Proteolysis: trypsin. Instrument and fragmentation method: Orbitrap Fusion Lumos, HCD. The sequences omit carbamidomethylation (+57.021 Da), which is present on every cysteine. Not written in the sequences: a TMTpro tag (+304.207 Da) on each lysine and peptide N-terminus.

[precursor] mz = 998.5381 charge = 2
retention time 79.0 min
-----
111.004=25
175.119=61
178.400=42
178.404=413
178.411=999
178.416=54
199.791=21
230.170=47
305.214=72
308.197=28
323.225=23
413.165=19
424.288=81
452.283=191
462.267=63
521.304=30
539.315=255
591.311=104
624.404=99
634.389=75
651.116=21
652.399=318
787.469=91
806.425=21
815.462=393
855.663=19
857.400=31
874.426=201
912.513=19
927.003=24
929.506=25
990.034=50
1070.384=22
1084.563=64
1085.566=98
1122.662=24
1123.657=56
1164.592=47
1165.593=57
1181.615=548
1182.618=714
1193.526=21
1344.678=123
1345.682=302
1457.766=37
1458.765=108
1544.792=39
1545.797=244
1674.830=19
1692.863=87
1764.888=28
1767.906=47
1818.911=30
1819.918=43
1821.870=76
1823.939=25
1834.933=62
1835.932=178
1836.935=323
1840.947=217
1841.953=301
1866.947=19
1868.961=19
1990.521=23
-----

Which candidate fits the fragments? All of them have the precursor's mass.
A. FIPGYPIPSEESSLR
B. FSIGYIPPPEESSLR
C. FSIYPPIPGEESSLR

Choice C, FSIYPPIPGEESSLR.

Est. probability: 99%
What each peak is:
1182.618: y11 isotope
1181.615: y11
815.462: b4
652.399: b3
539.315: b2
874.426: y8
452.283: b1
1344.678: y12
591.311: y5
624.404: a3
787.469: a4
424.288: a1
634.389: b3-H2O
305.214: tag ion
1084.563: y10
462.267: y4
175.119: y1
1165.593: y11-NH3 isotope
990.034: precursor-NH3++
1164.592: y11-NH3
1544.792: y14
1457.766: y13
857.400: y8-NH3
521.304: b2-H2O
308.197: int(PPI)
1122.662: b7
413.165: int(PGEE)
912.513: b5